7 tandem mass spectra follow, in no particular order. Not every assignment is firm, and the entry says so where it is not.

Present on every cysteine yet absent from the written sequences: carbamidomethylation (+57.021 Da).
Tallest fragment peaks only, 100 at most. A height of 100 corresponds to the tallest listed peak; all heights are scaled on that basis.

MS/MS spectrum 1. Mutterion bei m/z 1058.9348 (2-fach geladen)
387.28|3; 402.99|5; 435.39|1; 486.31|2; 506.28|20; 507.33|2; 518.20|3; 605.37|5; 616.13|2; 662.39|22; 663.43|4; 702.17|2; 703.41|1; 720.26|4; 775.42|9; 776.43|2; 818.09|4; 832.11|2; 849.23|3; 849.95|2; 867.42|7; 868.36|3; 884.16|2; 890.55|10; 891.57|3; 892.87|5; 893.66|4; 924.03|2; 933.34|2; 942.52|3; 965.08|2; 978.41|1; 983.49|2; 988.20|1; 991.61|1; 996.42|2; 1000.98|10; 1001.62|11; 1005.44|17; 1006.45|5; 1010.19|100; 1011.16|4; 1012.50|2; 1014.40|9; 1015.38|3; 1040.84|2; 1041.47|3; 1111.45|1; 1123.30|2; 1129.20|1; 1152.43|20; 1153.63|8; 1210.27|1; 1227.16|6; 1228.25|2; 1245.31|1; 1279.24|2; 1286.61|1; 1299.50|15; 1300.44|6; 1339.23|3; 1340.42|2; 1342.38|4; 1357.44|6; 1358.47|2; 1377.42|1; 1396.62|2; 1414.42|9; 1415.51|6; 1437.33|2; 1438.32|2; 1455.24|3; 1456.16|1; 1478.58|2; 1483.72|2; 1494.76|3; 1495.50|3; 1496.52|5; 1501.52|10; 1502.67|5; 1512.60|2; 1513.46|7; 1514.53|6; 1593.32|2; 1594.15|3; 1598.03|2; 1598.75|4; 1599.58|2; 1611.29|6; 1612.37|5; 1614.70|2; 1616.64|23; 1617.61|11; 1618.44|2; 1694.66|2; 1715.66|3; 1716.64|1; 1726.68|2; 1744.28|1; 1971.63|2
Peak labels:
* 402.99 = b4-H3PO4
* 506.28 = y4
* 507.33 = y4 isotope
* 518.20 = b5-H3PO4
* 616.13 = b5
* 662.39 = y6
* 663.43 = y6 isotope
* 720.26 = b7-H3PO4
* 775.42 = y7
* 776.43 = y7 isotope
* 818.09 = b7
* 867.42 = b8-H3PO4
* 868.36 = b8-H3PO4 isotope
* 890.55 = y8
* 891.57 = y8 isotope
* 892.87 = y16-H3PO4 2+
* 1005.44 = y9
* 1006.45 = y9 isotope
* 1010.19 = precursor-H3PO4 2+
* 1014.40 = b9-H3PO4
* 1152.43 = y10
* 1227.16 = b10
* 1228.25 = b10 isotope
* 1299.50 = y11
* 1300.44 = y11 isotope
* 1342.38 = b11
* 1357.44 = b12-H3PO4
* 1358.47 = b12-H3PO4 isotope
* 1396.62 = y12-H2O
* 1414.42 = y12 or b13-H3PO4
* 1437.33 = b12-H2O
* 1438.32 = b12-H2O isotope
* 1501.52 = y13
* 1502.67 = y13 isotope
* 1513.46 = b14-H3PO4
* 1514.53 = b14-H3PO4 isotope
* 1598.75 = y14-H2O
* 1614.70 = b15-H3PO4
* 1616.64 = y14
* 1617.61 = y14 isotope
* 1715.66 = y15
* 1716.64 = y15 isotope
Likeliest peptide: SFS(ph)VDSDFFDDLGVTEEK (fairly confident, 90%) / S(ph)FSVDSDFFDDLGVTEEK (doubtful, 5%)

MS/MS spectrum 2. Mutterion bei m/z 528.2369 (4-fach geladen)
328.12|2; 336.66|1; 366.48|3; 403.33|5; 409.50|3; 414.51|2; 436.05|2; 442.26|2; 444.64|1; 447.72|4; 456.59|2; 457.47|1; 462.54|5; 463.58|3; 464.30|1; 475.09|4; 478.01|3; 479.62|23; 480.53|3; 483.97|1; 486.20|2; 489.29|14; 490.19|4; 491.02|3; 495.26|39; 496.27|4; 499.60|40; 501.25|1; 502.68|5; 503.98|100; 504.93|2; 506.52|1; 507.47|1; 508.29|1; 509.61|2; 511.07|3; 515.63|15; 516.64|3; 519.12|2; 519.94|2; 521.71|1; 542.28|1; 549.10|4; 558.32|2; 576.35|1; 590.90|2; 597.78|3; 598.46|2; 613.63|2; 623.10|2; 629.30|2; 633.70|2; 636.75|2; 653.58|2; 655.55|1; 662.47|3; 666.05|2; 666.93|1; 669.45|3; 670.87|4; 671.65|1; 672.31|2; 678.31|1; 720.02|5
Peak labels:
* 503.98 = precursor-H3PO4 4+
Likeliest peptide: NKS(ph)FDDEDS(ph)TRKPIAVK (leaning, 70%) / NKS(ph)FDDEDST(ph)RKPIAVK (doubtful, 25%)

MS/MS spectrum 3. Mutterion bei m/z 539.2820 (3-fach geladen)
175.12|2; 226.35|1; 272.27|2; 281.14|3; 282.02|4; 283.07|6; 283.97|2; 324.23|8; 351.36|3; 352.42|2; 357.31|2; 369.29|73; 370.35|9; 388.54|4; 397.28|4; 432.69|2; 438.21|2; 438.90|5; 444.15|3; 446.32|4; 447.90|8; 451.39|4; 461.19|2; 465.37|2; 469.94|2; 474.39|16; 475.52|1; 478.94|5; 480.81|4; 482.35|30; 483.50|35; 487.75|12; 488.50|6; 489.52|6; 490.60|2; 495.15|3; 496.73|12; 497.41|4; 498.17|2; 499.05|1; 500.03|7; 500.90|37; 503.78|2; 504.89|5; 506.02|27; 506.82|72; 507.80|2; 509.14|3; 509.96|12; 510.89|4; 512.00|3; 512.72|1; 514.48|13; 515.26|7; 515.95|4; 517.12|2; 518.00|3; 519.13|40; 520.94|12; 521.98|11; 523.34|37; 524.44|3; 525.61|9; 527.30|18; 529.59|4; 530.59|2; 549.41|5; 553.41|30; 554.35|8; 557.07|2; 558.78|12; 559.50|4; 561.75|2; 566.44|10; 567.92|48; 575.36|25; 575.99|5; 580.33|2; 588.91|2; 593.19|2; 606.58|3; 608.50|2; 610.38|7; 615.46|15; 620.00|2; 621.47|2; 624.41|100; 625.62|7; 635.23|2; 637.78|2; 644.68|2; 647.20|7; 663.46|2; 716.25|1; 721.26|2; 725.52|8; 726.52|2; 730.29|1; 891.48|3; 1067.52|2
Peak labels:
* 175.12 = y1
* 324.23 = b2
* 369.29 = y3
* 370.35 = y3 isotope
* 397.28 = b8-H3PO4 2+
* 446.32 = b8 2+
* 447.90 = b9-H3PO4 2+
* 451.39 = b4-H3PO4
* 482.35 = y4
* 483.50 = b10-H3PO4 2+
* 496.73 = b9 2+
* 506.82 = precursor-H3PO4 3+
* 519.13 = b11-H3PO4 2+
* 523.34 = b10-H2O 2+
* 525.61 = y11-H2O 2+
* 549.41 = b4
* 553.41 = y5
* 554.35 = y5 isotope
* 558.78 = b11-H2O 2+
* 567.92 = b11 2+
* 575.36 = b12-H3PO4 2+
* 615.46 = b12-H2O 2+
* 624.41 = y6
* 725.52 = y7
* 726.52 = y7 isotope
* 891.48 = b8
Likeliest peptide: RS(ph)PKPSSATAALPPR (leaning, 75%) / RSPKPS(ph)SATAALPPR (doubtful, 10%) / RSPKPSS(ph)ATAALPPR (doubtful, 10%)

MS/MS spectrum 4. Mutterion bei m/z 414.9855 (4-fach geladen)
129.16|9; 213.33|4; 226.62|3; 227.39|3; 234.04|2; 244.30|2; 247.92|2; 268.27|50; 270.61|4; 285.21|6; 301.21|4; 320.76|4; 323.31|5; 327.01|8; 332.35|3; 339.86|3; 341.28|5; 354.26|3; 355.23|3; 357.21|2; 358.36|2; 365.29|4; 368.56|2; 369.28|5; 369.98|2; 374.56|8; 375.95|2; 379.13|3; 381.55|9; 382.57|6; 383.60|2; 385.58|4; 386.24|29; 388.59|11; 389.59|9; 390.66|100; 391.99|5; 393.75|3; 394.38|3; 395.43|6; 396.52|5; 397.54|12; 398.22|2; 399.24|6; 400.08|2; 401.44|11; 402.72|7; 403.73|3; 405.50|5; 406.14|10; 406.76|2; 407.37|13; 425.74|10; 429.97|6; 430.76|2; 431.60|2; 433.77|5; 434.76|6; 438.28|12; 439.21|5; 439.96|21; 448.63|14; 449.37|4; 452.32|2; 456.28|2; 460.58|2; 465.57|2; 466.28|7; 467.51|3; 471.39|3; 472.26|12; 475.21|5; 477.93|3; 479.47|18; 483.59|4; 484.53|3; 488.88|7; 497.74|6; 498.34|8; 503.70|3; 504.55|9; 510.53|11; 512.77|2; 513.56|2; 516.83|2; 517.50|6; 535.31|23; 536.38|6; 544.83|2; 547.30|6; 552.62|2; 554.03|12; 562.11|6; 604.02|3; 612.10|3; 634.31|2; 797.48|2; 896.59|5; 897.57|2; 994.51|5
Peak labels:
* 129.16 = a1 or y1-H2O
* 244.30 = y2
* 268.27 = y5 2+ or b2-NH3
* 285.21 = b2
* 341.28 = y3
* 381.55 = y7 2+
* 390.66 = precursor-H3PO4 4+
* 399.24 = b8-H3PO4 2+
* 438.28 = y4
* 439.21 = y4 isotope
* 448.63 = b8 2+ or b9-H3PO4 2+
* 471.39 = b4
* 472.26 = b13 3+
* 504.55 = b14 3+
* 510.53 = y10 2+
* 512.77 = b10-H3PO4 2+
* 535.31 = y5
* 536.38 = y5 isotope
* 797.48 = b8-H3PO4
* 896.59 = b9-H3PO4
* 897.57 = b9-H3PO4 isotope
* 994.51 = b9
Likeliest peptide: RKSVS(ph)GSLVKPPPPK (tentative, 60%) / RKS(ph)VSGSLVKPPPPK (doubtful, 30%) / RKSVSGS(ph)LVKPPPPK (doubtful, 5%)

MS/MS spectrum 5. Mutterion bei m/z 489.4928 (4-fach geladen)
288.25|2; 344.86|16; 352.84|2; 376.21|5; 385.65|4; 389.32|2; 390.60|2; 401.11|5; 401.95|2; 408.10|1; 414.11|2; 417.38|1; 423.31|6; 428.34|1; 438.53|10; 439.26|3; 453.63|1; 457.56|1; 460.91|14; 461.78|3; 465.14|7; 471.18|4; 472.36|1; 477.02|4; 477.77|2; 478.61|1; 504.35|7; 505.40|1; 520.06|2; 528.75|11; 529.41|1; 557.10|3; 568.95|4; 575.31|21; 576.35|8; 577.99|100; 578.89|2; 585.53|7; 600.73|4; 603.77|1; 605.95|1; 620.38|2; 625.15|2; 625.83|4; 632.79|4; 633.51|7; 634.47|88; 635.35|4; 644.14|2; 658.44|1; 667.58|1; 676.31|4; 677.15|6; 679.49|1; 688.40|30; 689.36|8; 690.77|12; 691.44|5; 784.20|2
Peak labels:
* 344.86 = y6 2+
* 460.91 = b13 3+
* 504.35 = y4
* 505.40 = y4 isotope
* 575.31 = y5
* 576.35 = y5 isotope
* 577.99 = b11 2+
* 585.53 = b12-H3PO4 2+
* 634.47 = b12 2+
* 688.40 = y6
* 689.36 = y6 isotope
* 690.77 = b13 2+
Likeliest peptide: KASSGS(ph)ADRDVILADLEK (doubtful, 35%) / KASS(ph)GSADRDVILADLEK (doubtful, 35%) / KAS(ph)SGSADRDVILADLEK (doubtful, 30%)

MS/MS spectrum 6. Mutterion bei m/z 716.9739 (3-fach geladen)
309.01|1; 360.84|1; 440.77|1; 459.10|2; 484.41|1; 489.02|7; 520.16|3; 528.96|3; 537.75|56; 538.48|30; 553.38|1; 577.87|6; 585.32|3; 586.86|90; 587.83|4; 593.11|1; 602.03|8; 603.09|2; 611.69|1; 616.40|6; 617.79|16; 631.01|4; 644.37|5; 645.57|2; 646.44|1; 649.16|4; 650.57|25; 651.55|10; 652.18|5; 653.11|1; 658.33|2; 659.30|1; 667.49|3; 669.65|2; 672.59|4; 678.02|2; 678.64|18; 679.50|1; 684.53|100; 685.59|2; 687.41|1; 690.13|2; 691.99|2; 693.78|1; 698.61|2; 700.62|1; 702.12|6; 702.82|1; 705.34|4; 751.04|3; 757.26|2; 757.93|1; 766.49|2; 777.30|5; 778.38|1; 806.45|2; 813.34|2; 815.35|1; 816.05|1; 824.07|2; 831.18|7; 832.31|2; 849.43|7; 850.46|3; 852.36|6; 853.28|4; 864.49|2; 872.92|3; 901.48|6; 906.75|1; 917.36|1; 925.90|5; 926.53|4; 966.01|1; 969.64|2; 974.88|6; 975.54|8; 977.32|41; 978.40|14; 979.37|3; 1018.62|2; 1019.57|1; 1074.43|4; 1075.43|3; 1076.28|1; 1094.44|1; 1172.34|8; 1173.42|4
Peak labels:
* 520.16 = b5
* 586.86 = y10 2+
* 602.03 = y11-H3PO4 2+
* 616.40 = y6-H3PO4
* 617.79 = y17-H3PO4 3+
* 649.16 = b6
* 650.57 = y17 3+ or y11 2+
* 658.33 = y12-H3PO4 2+
* 684.53 = precursor-H3PO4 3+
* 751.04 = y13 2+
* 824.07 = y15-H3PO4 2+
* 849.43 = b8
* 850.46 = b8 isotope
* 852.36 = y16-H3PO4 2+
* 872.92 = y15 2+
* 901.48 = y16 2+
* 925.90 = y17-H3PO4 2+
* 974.88 = y17 2+
* 977.32 = b9
* 1018.62 = y18 2+
* 1172.34 = y10
* 1173.42 = y10 isotope
Likeliest peptide: LSFGDESLKPPPS(ph)PGSMS(ph)R (tentative, 45%) / LSFGDESLKPPPS(ph)PGS(ph)MSR (doubtful, 35%) / LSFGDESLKPPPSPGS(ph)MS(ph)R (doubtful, 20%)

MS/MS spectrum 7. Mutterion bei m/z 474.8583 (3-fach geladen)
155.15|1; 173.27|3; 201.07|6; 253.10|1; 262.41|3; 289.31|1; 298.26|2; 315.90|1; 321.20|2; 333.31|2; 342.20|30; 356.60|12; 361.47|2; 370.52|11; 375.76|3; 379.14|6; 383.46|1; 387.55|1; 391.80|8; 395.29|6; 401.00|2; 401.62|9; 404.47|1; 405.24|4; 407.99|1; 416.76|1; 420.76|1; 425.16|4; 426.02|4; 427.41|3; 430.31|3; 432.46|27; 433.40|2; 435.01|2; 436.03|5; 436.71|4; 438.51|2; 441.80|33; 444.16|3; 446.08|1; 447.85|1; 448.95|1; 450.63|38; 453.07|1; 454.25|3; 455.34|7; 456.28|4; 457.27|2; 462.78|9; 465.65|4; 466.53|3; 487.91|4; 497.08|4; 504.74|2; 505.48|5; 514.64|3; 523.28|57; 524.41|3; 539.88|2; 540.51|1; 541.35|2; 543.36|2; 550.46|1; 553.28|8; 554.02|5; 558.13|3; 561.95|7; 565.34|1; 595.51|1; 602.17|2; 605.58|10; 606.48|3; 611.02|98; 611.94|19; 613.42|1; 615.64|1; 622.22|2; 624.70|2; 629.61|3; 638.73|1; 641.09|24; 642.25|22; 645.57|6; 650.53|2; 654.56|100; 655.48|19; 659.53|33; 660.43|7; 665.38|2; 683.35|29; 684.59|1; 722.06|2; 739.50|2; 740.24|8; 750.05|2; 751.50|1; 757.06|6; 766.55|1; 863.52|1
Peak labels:
* 342.20 = y6 2+
* 370.52 = b7 2+
* 391.80 = y7 2+
* 395.29 = y3
* 401.62 = b8-H3PO4 2+
* 430.31 = b9-H3PO4 2+
* 450.63 = b8 2+
* 523.28 = y5
* 524.41 = y5 isotope
* 641.09 = b6
* 683.35 = y6
* 740.24 = b7
Likeliest peptide: VDS(ph)SGDVCGATFK (tentative, 60%) / VDSS(ph)GDVCGATFK (doubtful, 35%)

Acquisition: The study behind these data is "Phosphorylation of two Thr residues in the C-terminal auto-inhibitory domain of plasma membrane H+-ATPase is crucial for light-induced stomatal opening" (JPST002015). organism=Arabidopsis thaliana. The proteins underwent trypsin digestion. Spectrometer: LTQ Orbitrap. MS2 resolution: low (0.5 m/z tolerance).